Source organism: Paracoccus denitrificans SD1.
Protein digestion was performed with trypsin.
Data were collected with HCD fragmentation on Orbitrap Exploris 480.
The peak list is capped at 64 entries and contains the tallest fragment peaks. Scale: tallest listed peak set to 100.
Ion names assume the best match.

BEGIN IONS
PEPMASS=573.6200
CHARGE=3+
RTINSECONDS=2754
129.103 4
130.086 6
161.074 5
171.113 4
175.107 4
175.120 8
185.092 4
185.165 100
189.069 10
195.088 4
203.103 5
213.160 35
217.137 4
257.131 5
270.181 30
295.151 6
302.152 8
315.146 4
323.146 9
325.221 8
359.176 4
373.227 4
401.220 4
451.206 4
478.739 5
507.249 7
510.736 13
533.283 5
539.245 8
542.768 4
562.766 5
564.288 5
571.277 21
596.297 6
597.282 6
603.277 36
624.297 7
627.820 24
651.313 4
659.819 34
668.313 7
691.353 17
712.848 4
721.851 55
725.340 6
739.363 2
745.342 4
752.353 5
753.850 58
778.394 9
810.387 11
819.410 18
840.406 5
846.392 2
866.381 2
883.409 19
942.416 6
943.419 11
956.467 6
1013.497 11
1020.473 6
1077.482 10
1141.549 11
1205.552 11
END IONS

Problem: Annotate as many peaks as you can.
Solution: y1+ (175.120), y4+ (597.282), y5+ (668.313), y7+ (883.409), y8+ (1020.473), y8++ (510.736), y9+ (1077.482), y9++ (539.245), y11+ (1205.552), y11++ (603.277), y12++ (659.819), y13++ (725.340), y14++ (753.850), y15++ (810.387), b2+ (213.160), b3+ (270.181), b4+ (401.220), y4-CH4SO+ (533.283), y6-CH4SO+ (691.353), y7-CH4SO+ (819.410), y7-NH3+ (866.381), y8-CH4SO+ (956.467), y8-CH4SO++ (478.739), y9-CH4SO+ (1013.497), y9-CH4SO++ (507.249), y11-CH4SO+ (1141.549), y11-CH4SO++ (571.277), y12-CH4SO++ (627.820), y12-NH3++ (651.313), y14-CH4SO++ (721.851), y14-NH3++ (745.342), y15-CH4SO++ (778.394), a2+ (185.165), a4+ (373.227), internal GM-CO (161.074), internal LG (171.113), internal GM (189.069), internal GH (195.088), internal LGM (302.152), internal GHQ (323.146), internal GMIG (359.176)

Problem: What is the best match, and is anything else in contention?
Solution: VLGMIGAGHQSAFQM[Oxidation]R
Assignment confidence: 99%

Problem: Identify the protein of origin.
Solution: Iminosuccinate reductase (bhcD, A1B8Z0), residues 129 to 144.

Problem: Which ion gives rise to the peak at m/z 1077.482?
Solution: At m/z 1077.482 the ion is y9+, which denotes the last 9 residues (GHQSAFQMR), charge 1+.

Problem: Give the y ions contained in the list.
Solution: y1, y4, y5, y7, y8, y9, y11, y12, y13, y14 and y15.